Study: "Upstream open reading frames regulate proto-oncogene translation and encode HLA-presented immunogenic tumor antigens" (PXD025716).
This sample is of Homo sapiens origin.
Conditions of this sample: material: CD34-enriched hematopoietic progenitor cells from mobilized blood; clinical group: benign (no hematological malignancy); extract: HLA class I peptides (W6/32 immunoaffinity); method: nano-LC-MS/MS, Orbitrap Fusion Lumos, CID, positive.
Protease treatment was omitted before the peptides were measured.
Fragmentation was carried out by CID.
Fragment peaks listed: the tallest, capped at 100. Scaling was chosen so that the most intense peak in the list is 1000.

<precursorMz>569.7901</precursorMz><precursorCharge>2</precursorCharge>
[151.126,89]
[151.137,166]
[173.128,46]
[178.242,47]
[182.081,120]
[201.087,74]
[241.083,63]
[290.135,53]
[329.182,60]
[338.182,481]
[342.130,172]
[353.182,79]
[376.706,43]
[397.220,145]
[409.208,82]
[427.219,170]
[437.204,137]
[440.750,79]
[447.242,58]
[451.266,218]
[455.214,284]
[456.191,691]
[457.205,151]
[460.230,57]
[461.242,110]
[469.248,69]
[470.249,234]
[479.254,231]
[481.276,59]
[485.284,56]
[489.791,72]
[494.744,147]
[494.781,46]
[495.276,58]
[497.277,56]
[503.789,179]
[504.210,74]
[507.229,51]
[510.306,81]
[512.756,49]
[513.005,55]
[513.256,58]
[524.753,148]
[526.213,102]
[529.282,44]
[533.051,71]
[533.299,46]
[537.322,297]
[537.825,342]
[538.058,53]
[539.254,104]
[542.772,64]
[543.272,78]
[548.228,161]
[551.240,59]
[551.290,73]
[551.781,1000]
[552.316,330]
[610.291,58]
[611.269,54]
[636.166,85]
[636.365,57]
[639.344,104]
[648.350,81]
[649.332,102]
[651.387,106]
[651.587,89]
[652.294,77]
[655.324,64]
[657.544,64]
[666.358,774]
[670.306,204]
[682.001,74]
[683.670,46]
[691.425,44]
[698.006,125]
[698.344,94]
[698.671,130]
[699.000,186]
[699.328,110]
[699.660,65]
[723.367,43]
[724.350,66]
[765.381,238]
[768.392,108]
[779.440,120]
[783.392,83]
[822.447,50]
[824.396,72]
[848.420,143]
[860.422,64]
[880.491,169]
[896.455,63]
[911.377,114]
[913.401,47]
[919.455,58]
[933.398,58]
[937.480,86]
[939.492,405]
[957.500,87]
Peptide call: EETLNTLRY
ID confidence: high, 99%
Elemental formula: C49H79N13O18
Calculated monoisotopic mass: 1137.5666 Da
Mass error: -0.8 ppm
Bond coverage: 7 of 8
Source protein: Chromosome-associated kinesin KIF4A (KIF4A, O95239)
Protein positions: 321-329
Neutral mass: 1137.566 Da
Fragment assignments:
ion	m/z
y1	182.081
b2-18	241.083
internal TLN	329.182
y2	338.182
b3-18	342.130
y7^2+	440.750
y3	451.266
b4-18	455.214
b8-18^2+	470.249
b8^2+	479.254
internal NTLR	485.284
y4	552.316
y5-18	648.350
y5-17	649.332
y5	666.358
b6-18	670.306
y6	779.440
b7-18	783.392
y7	880.491
b8-18	939.492
b8	957.500